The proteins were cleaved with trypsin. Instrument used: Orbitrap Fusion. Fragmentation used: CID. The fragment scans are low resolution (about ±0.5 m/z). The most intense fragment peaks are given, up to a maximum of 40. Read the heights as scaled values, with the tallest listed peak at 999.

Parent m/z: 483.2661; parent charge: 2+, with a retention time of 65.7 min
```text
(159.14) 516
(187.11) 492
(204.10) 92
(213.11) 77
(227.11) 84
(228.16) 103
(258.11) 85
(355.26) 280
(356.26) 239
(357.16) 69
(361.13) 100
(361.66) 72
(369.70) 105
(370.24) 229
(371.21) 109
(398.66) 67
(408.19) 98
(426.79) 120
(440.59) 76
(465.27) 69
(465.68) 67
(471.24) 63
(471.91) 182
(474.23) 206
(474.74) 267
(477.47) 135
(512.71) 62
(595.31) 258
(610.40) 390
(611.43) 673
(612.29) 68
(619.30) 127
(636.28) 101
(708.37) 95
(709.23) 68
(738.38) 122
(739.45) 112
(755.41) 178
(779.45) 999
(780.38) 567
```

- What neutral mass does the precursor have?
  964.518 Da. Working: subtract the proton mass 1.00728 from the m/z, then multiply by 2.

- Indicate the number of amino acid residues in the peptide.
  Number of residues: 9.

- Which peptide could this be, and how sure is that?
  SVALDYIGK
Assignment confidence: firm
Not ruled out: none in contention

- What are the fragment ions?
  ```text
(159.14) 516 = a2
(187.11) 492 = b2
(204.10) 92 = y2
(213.11) 77 = n/a
(227.11) 84 = n/a
(228.16) 103 = n/a
(258.11) 85 = b3
(355.26) 280 = n/a
(356.26) 239 = n/a
(357.16) 69 = n/a
(361.13) 100 = n/a
(361.66) 72 = n/a
(369.70) 105 = n/a
(370.24) 229 = n/a
(371.21) 109 = n/a
(398.66) 67 = n/a
(408.19) 98 = n/a
(426.79) 120 = n/a
(440.59) 76 = n/a
(465.27) 69 = n/a
(465.68) 67 = n/a
(471.24) 63 = n/a
(471.91) 182 = n/a
(474.23) 206 = parent-H2O(2+)
(474.74) 267 = n/a
(477.47) 135 = n/a
(512.71) 62 = n/a
(595.31) 258 = y5
(610.40) 390 = n/a
(611.43) 673 = n/a
(612.29) 68 = n/a
(619.30) 127 = n/a
(636.28) 101 = n/a
(708.37) 95 = y6
(709.23) 68 = n/a
(738.38) 122 = n/a
(739.45) 112 = n/a
(755.41) 178 = n/a
(779.45) 999 = y7
(780.38) 567 = y7 isotope
```

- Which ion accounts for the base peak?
  That's y7 at m/z 779.45, in other words the last 7 residues (ALDYIGK), charge 1+.